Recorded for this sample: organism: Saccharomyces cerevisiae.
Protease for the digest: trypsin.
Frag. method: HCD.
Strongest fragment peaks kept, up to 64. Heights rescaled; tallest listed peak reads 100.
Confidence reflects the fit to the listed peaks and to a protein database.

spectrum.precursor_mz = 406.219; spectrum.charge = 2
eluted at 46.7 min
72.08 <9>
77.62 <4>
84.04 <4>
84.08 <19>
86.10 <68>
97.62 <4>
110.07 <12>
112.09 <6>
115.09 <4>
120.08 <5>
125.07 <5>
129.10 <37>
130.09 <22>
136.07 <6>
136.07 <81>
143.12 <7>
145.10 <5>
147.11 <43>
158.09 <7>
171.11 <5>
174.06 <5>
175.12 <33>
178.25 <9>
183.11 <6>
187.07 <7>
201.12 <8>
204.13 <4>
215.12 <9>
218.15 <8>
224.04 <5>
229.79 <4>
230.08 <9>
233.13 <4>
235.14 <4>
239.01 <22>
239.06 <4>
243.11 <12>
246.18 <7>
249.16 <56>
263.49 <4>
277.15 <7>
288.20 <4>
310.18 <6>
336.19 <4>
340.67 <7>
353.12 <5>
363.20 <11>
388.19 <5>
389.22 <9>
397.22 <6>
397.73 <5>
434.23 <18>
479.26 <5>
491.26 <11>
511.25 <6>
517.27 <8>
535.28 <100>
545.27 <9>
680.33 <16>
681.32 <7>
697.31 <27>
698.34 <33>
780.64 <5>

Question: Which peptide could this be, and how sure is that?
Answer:
- LYTATSR [fairly high]

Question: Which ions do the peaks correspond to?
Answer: 86.10 -> immonium L/I | 112.09 -> immonium R-NH3 | 136.07 -> immonium Y | 158.09 -> y1-NH3 | 175.12 -> y1 | 249.16 -> a2 | 277.15 -> b2 | 340.67 -> y6-H2O(2+) | 363.20 -> y3 | 397.22 -> precursor-H2O(2+) | 434.23 -> y4 | 517.27 -> y5-H2O | 535.28 -> y5 | 680.33 -> y6-H2O | 681.32 -> y6-NH3 | 698.34 -> y6

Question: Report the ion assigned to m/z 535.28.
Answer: Assignment for m/z 535.28: y5, i.e. the last 5 residues (TATSR), charge 1+.